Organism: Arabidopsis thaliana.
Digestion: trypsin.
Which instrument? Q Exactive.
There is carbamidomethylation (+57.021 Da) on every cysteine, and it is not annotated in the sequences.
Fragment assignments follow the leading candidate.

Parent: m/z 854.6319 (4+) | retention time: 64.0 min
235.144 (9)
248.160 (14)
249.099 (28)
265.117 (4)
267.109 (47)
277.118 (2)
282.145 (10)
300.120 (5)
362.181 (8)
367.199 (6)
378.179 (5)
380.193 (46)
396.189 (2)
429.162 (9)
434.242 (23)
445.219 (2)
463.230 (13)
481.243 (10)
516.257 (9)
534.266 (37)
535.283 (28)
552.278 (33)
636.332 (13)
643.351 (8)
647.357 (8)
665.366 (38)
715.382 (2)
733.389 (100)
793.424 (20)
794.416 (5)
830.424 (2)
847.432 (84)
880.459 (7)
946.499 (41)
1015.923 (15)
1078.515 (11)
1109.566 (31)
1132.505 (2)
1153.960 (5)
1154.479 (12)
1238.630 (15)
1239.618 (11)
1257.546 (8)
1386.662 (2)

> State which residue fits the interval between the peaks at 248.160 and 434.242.
The difference is 186.082, which corresponds to tryptophan (W), residue mass 186.079.

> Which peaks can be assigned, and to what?
248.160 (y2 +TK) | 434.242 (y3 +W) | 535.283 (y4 +T) | 636.332 (y5 +T) | 733.389 (y6 +P) | 367.199 (y6(2+)) | 847.432 (y7 +N) | 946.499 (y8 +V) | 1109.566 (y9 +Y) | 267.109 (b2 +EH) | 380.193 (b3 +L) | 481.243 (b4 +T) | 552.278 (b5 +A) | 665.366 (b6 +L) | 793.424 (b7 +Q) | 880.459 (b8 +S) | 1257.546 (b11 +GCC) | 1015.923 (b18(2+)) | 1153.960 (b20(2+) +FE) | 715.382 (y6-18) | 249.099 (b2-18) | 362.181 (b3-18) | 463.230 (b4-18) | 534.266 (b5-18) | 647.357 (b6-18) | 277.118 (FE internal) | 300.120 (PSD internal) | 429.162 (PSDE internal)

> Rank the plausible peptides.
{"EHLTALQSGCCKPSDECGFEYVNPTTWTK": "99%"}